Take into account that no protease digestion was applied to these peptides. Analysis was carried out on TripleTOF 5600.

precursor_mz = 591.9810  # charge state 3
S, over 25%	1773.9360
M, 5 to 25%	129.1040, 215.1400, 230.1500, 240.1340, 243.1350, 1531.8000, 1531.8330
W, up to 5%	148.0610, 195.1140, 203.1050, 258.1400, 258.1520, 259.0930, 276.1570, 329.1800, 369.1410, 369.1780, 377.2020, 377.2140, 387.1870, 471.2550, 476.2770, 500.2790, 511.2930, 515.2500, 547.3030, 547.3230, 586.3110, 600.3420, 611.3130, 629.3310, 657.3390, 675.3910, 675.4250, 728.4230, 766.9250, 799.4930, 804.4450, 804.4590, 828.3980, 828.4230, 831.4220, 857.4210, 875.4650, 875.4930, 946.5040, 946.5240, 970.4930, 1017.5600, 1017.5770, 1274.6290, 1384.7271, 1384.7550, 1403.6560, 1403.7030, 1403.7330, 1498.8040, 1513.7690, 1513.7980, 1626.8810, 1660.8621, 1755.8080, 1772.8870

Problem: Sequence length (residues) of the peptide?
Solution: 16 residues in total.

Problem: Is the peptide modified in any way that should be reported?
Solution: None to report.

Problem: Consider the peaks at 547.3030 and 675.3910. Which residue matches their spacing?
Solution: With a residue mass of 128.0950, lysine (K) matches the gap of 128.0880.

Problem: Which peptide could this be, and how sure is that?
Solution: IEKEEQAAAEKAVTKE (99%)

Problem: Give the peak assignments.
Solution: {"y1 +E": 148.0610, "y2 +K": 276.1570, "y3 +T": 377.2020, "y4 +V": 476.2770, "y5 +A": 547.3030, "y6 +K": 675.3910, "y7 +E": 804.4450, "y8 +A": 875.4930, "y9 +A": 946.5240, "y10 +A": 1017.5600, "y13 +EEQ": 1403.7030, "y14 +K": 1531.8000, "y15 +E": 1660.8621, "b2 +IE": 243.1350, "b4 +KE": 500.2790, "b7 +EQA": 828.3980, "b9 +AA": 970.4930, "b14": 1498.8040, "b15 +K": 1626.8810, "y2-18": 258.1400, "y12-17^2+": 629.3310, "y14-18": 1513.7980, "b5-18": 611.3130, "a2": 215.1400, "precursor-17^3+": 586.3110, "precursor": 1773.9360, "internal EKE-18": 369.1780, "internal EKE": 387.1870, "internal KEEQ": 515.2500}

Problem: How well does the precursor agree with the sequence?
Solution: Error +3.1 ppm vs. calculated m/z 591.9791.

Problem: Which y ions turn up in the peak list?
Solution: y1, y2, y3, y4, y5, y6, y7, y8, y9, y10, y13, y14 and y15.

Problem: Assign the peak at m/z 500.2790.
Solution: That peak, m/z 500.2790, is b4: the first 4 residues (IEKE), charge 1+.

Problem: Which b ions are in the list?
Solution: b2, b4, b7, b9, b14 and b15.